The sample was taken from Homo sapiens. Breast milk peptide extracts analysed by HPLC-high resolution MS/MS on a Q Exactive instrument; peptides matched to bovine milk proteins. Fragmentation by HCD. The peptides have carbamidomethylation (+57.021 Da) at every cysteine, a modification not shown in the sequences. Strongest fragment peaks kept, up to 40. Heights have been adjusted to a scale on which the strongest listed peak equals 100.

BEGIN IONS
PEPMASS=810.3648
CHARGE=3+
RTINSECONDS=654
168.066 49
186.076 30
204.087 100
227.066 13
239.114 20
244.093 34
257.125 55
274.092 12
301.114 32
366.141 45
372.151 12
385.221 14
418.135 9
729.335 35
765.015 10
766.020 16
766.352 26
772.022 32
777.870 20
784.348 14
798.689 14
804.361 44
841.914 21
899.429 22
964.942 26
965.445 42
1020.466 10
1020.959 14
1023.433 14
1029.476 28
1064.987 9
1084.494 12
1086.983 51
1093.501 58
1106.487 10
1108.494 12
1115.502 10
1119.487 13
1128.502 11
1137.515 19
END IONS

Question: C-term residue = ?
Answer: Histidine, written H.

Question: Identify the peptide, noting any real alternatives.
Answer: DQGAEMDKSSQETQRSEHKTH
Estimated confidence: confident

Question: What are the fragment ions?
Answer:
257.13 y2 +TH
385.22 y3 +K
777.87 y13^2
841.91 y14^2 +K
899.43 y15^2 +D
964.94 y16^2 +M
1029.48 y17^2 +E
1064.99 y18^2 +A
1093.50 y19^2 +G
729.34 y19^3
772.02 y20^3 +Q
244.09 b2 +DQ
301.11 b3 +G
372.15 b4 +A
1086.98 b19^2
1137.52 b20^2 +T
239.11 y2-H2O
1020.47 y17-H2O^2
1020.96 y17-NH3^2
1084.49 y19-H2O^2
227.07 b2-NH3
1128.50 b20-H2O^2
804.36 prec-H2O^3
965.45 y16^2 13C